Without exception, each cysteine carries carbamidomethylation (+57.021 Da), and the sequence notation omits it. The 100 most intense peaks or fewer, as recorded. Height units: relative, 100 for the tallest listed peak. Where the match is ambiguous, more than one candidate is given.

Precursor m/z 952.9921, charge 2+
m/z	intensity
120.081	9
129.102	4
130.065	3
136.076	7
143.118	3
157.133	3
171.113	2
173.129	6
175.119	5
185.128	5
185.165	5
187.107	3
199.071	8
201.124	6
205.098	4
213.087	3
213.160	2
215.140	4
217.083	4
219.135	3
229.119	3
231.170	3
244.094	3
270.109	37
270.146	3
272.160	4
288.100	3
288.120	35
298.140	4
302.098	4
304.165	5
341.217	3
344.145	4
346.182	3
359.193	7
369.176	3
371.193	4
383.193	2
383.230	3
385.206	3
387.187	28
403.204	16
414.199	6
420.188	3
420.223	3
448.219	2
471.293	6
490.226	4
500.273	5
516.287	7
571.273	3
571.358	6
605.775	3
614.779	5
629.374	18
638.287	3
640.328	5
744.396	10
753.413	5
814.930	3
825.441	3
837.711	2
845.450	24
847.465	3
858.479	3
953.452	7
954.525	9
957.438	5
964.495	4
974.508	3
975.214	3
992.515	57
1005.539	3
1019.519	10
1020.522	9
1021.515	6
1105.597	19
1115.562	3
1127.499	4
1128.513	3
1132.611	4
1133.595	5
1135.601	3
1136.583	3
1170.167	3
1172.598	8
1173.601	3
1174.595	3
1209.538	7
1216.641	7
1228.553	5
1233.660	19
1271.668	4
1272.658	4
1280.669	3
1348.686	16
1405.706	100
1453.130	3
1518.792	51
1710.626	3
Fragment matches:
  175.119 y1
  346.182 y3
  403.204 y4
  516.287 y5
  629.374 y6
  744.396 y7
  845.450 y8
  992.515 y9
  1105.597 y10
  1233.660 y11
  1348.686 y12
  1405.706 y13
  1518.792 y14
  217.083 b2
  288.120 b3
  387.187 b4
  500.273 b5
  974.508 y9-H2O
  1216.641 y11-NH3
  199.071 b2-H2O
  270.109 b3-H2O
  369.176 b4-H2O
  359.193 a4
  143.118 int(AV-CO)
  171.113 int(AV)
  185.165 int(VI-CO)
  201.124 int(DI-CO)
  213.160 int(VI)
  229.119 int(DI)
  244.094 int(DQ)
  272.160 int(TAV)
  341.217 int(AVIG)
  385.206 int(VIGD)
  414.199 int(IGDQ)
  120.081 imm F
Call: DTAVIGDQLFTDILGGNR
P(correct): 99%
Competing matches: n/a
Elemental formula: C82H133N23O29 | Explained intensity: 66% | Backbone bonds with an ion: 15 of 17 | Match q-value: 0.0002 | Residues the ladder does not order: D1-T2, G16-N17

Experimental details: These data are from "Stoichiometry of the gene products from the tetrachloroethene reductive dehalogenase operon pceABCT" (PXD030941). Proteolysis: trypsin. Which instrument? Orbitrap Exploris 480.